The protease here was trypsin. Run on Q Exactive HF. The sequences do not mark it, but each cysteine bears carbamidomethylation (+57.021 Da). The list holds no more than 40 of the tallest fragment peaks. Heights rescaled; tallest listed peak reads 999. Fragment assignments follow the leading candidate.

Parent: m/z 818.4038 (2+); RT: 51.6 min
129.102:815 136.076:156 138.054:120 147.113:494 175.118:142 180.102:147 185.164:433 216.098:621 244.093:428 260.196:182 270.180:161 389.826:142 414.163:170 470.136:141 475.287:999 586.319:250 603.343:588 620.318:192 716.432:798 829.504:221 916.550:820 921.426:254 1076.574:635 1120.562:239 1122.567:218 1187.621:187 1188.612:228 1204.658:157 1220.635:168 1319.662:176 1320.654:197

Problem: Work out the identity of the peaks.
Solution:
| m/z | ion |
|---|---|
| 147.113 | y1 |
| 260.196 | y2 |
| 475.287 | y4 |
| 603.343 | y5 |
| 716.432 | y6 |
| 829.504 | y7 |
| 916.550 | y8 |
| 1076.574 | y9 |
| 1204.658 | y10 |
| 1319.662 | y11 |
| 129.102 | y1-H2O |
| 586.319 | y5-NH3 |
| 1187.621 | y10-NH3 |
| 414.163 | b4-H2O |
| 216.098 | int SQ |
| 244.093 | int QD |

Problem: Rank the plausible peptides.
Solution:
- TSQDQCSLLQSQLK (almost certain)